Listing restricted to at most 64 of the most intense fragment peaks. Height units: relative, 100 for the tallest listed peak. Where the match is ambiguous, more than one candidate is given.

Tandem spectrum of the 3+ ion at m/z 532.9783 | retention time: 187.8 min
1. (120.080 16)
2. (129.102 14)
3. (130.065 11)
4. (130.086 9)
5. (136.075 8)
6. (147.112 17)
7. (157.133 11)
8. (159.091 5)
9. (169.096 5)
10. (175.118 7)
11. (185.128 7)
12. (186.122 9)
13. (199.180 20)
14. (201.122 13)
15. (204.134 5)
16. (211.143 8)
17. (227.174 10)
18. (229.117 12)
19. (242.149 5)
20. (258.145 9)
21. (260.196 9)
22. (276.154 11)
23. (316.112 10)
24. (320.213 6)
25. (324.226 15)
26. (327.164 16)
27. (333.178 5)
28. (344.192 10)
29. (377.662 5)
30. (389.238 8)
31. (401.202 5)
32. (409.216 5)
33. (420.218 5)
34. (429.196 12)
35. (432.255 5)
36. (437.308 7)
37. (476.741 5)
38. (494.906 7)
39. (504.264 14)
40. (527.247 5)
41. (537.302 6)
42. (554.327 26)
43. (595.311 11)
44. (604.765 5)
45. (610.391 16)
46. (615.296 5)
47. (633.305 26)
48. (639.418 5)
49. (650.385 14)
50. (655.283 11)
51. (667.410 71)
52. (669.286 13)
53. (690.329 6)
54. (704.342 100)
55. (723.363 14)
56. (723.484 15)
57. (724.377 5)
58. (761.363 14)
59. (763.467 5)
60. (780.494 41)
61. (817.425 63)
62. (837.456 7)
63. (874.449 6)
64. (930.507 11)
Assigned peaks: 129.102 (y1-H2O), 130.086 (y1-NH3), 147.112 (y1), 157.133 (internal IA-CO), 185.128 (internal IA), 186.122 (internal GK), 199.180 (internal LL-CO), 201.122 (internal DI-CO), 211.143 (internal PL), 227.174 (internal LL), 229.117 (internal DI), 258.145 (y2-H2O), 276.154 (y2), 316.112 (internal AED), 324.226 (internal PLL), 327.164 (b3-NH3), 344.192 (b3), 389.238 (y3), 409.216 (y7++), 429.196 (internal IAED), 437.308 (internal PLLI), 504.264 (y4), 537.302 (b5-NH3), 554.327 (b5), 615.296 (y5-H2O), 633.305 (y5), 639.418 (a6), 650.385 (b6-NH3), 667.410 (b6), 704.342 (y6), 763.467 (b7-NH3), 780.494 (b7), 817.425 (y7), 930.507 (y8)
Plausible peptides: {"(+57.02)-TGKPLLIIAEDIEK": "35%", "TGK(+57.02)PLLIIAEDIEK": "35%"}
Localization is not certain.

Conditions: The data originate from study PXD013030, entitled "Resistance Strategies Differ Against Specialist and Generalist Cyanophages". Conditions of this sample: organism: Synechococcus; treatment: cyanophage infection. Digestion protease: trypsin. Data were collected with HCD fragmentation on Q Exactive.